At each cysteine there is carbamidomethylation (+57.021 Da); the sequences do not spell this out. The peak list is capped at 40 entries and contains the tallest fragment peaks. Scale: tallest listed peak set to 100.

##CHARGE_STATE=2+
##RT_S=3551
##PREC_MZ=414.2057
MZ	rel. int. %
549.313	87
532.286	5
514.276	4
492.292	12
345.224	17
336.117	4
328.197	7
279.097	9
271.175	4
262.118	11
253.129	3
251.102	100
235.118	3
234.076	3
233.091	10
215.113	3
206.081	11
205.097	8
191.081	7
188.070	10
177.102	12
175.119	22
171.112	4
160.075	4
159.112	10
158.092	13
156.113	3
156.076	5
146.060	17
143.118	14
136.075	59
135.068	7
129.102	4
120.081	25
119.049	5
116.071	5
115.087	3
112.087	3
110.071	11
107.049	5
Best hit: DYGFGLR
ID confidence: 95%
Other possibilities: none close
PTMs: none
Calculated monoisotopic mass: 826.3974 Da
Mass error: -0.6 ppm
Matched intensity: 76%
Backbone bonds with an ion: 4 of 6
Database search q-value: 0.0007
Source protein: Uncharacterized protein (Bm5025, A0A4E9EZ23)
Location: 101-107
Species: Brugia malayi
Order taken from the database: D1-Y2, G5-L6
Peak assignments: R-NH3 immonium (112.087), F immonium (120.081), Y immonium (136.075), int(GL-CO) (143.118), y1-NH3 (158.092), int(GL) (171.112), y1 (175.119), int(GF-CO) (177.102), int(GF) (205.097), a2 (251.102), int(GFG) (262.118), y2-NH3 (271.175), b2 (279.097), y3-NH3 (328.197), b3 (336.117), y3 (345.224), y4 (492.292), y5-NH3 (532.286), y5 (549.313)

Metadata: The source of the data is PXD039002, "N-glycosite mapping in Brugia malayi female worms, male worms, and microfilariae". In terms of species, the sample is from Brugia malayi. Sample conditions: material: microfilariae; time: microfilariae; treatment: PNGase F deglycosylation in 18O water; extract: total tryptic peptides (no enrichment). enzyme=trypsin. Peptides were fragmented with HCD and the spectra were recorded on Q Exactive.